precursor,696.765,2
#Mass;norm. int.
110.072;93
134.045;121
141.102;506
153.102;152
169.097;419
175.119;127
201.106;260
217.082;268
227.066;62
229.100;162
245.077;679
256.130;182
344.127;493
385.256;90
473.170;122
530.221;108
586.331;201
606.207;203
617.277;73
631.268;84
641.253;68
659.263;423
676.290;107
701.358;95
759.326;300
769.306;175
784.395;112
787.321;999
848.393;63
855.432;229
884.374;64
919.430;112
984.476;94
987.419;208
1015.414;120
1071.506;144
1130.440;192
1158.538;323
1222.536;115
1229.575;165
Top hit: ERDEEQPMDED
Match probability: 99%
Calculated monoisotopic mass: 1391.5147 Da
Share of listed intensity explained: 51%
Protein's organism: Spodoptera frugiperda
Precursor neutral mass: 1391.515 Da
Order not shown by the fragments: E1-E4
Peak annotations: 134.045 y1, 606.207 y5, 530.221 b4, 659.263 b5, 787.321 b6, 884.374 b7, 1015.414 b8, 1130.440 b9, 245.077 y2-H2O, 641.253 b5-H2O, 769.306 b6-H2O, 631.268 a5, 759.326 a6, 987.419 a8, 344.127 int(PMD), 473.170 int(PMDE)

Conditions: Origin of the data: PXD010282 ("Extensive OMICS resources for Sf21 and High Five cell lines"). Organisms in this study: Spodoptera frugiperda and Trichoplusia ni. Sample conditions: strain: Sf21; material: cells; extract: tryptic peptides, high pH reversed-phase prefractionated; method: MaxQuant Andromeda peak list, HCD FTMS. Proteins were cut into peptides with trypsin. Peaks come from MaxQuant's processed lists, in which most multiply charged fragments are given as 1+.